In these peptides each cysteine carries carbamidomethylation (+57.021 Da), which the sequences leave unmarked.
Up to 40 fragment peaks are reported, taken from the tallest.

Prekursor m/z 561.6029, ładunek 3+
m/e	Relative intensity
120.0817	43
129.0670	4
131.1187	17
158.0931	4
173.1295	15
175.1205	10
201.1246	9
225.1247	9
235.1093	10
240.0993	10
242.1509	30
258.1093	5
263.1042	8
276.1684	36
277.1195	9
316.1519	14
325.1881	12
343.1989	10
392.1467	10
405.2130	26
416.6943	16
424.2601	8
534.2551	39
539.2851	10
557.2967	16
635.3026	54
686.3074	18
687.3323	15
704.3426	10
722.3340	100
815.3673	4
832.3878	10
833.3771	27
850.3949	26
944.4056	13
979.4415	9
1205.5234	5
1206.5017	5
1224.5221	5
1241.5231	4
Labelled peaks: 722.33 = y6+, 635.30 = y5+, 120.08 = imm F, 534.26 = y4+, 276.17 = y2+, 242.15 = b2+, 833.38 = y7-NH3+, 405.21 = y3+, 850.39 = y7+, 416.69 = y7-H2O++, 557.30 = b5+, 173.13 = int(TV-CO), 687.33 = b6-NH3+, 316.15 = int(TVD), 325.19 = b3-H2O+, 392.15 = int(DFE), 343.20 = b3+, 240.10 = int(EQ-H2O), 539.29 = b5-H2O+, 175.12 = y1+, 832.39 = y7-H2O+, 235.11 = int(DF-CO), 225.12 = b2-NH3+, 979.44 = y8+, 277.12 = int(FE), 201.12 = int(TV), 263.10 = int(DF), 424.26 = b4-H2O+, 258.11 = int(EQ), 1224.52 = y10-NH3+, 158.09 = y1-NH3+, 1241.52 = y10+
Plausible peptides:
1) LQTVDFEQSTEETR: high
Modified residues: none
Chemical formula: C70H111N19O29
Mass error: +4.4 ppm
Cleavages seen: 12 of 13
Precursor neutral mass: 1681.787 Da
Residues whose order the peaks leave open: L1-Q2

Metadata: Sample organism: Homo sapiens. Peptides were generated by digestion with trypsin. MS/MS fragmentation: HCD.